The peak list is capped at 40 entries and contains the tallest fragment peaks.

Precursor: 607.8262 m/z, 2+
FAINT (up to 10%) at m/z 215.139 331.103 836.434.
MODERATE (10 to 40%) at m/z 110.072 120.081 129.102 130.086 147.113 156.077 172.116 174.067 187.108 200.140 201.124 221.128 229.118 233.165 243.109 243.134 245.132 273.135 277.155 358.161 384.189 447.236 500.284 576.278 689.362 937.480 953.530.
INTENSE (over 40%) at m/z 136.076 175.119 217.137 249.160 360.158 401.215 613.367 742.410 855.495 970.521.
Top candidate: MLDLEIVPER, almost certain, 99%
Calculated monoisotopic mass: 1213.6377 Da
Error: +0.2 ppm
Matched intensity: 54%
Backbone bonds with an ion: 7 of 9
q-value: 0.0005
Observed mass: 1213.638 Da
Residues the ladder does not order: M1-L2, P8-E9
What each peak is:
175.119  y1
401.215  y3
500.284  y4
613.367  y5
742.410  y6
855.495  y7
970.521  y8
245.132  b2
360.158  b3
384.189  y3-NH3
217.137  a2
201.124  internal LD-CO
215.139  internal LE-CO
229.118  internal LD
243.134  internal LE
358.161  internal DLE

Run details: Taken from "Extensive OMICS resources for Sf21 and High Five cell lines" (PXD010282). The study covers Spodoptera frugiperda and Trichoplusia ni. Experimental condition: strain: Sf21; material: cells; extract: tryptic peptides, high pH reversed-phase prefractionated; method: MaxQuant Andromeda peak list, HCD FTMS. The enzyme used for digestion was trypsin. Charge deconvolution was applied to those fragments whose charge was readable.